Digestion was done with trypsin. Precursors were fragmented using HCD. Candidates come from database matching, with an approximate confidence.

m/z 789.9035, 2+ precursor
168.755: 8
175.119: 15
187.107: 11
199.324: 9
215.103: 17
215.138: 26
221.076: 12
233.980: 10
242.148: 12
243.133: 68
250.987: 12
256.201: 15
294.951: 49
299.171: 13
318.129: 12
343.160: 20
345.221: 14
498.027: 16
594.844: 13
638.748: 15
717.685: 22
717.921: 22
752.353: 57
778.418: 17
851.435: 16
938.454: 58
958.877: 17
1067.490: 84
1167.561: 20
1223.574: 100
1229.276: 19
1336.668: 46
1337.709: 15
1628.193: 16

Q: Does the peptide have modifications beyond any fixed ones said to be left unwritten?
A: Yes. To be listed: deamidation on Q6.

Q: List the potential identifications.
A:
#1 LEIGVQ[Deamidated]SVYEDVAR | 0.99

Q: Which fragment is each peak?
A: y1 175.119; internal SV 187.107; internal DV 215.103; a2 215.138; b2 243.133; y3 345.221; y6 752.353; y7 851.435; y8 938.454; y9 1067.490; y11 1223.574; y12 1336.668

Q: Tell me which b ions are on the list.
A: b2.

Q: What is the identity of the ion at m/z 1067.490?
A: m/z 1067.490 corresponds to y9, i.e. the last 9 residues (QSVYEDVAR), charge 1+.

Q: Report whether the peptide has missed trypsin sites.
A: Missed sites: 0.